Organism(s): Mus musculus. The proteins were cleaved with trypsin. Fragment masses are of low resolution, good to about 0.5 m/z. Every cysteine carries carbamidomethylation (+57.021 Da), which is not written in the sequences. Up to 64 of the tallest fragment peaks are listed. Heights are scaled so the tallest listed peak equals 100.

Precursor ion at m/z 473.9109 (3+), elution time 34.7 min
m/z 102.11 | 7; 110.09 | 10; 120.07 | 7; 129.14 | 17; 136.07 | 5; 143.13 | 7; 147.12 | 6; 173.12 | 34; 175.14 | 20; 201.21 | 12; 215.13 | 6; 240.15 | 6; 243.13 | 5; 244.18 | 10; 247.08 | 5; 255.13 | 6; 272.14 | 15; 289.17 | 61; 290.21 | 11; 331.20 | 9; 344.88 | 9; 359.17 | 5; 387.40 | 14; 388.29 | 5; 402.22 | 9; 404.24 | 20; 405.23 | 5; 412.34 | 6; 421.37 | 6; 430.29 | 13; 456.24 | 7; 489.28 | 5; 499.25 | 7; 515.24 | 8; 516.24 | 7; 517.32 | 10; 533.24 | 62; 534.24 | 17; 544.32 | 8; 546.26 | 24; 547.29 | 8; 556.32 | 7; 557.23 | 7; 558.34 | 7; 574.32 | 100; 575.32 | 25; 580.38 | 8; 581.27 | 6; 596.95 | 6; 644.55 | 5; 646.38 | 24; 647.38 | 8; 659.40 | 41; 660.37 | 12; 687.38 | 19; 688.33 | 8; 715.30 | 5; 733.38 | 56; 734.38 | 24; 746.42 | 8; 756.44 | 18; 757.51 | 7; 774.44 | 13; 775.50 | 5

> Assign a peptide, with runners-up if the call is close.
{"RSSVSGISLEDNR": "99%"}

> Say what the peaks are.
129.14 a1+
175.14 y1+
244.18 b2+
272.14 y2-NH3+
289.17 y2+
331.20 b3+
402.22 a4+
404.24 y3+
405.23 y3+ isotope
412.34 b4-H2O+
430.29 b4+
489.28 a5+
499.25 b5-H2O+
515.24 y4-H2O+
517.32 b5+
533.24 y4+
534.24 y4+ isotope
556.32 b6-H2O+
574.32 b6+
575.32 b6+ isotope
646.38 y5+
647.38 y5+ isotope
687.38 b7+
688.33 b7+ isotope
733.38 y6+
734.38 y6+ isotope
756.44 b8-H2O+
757.51 b8-H2O+ isotope
774.44 b8+
775.50 b8+ isotope

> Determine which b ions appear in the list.
b2, b3, b4, b5, b6, b7 and b8.

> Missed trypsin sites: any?
1, located after R1.

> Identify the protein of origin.
PDZ and LIM domain protein 4 (Pdlim4, P70271), residues 117 to 129.

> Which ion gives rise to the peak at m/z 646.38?
That peak, m/z 646.38, is y5+: the last 5 residues (LEDNR), charge 1+.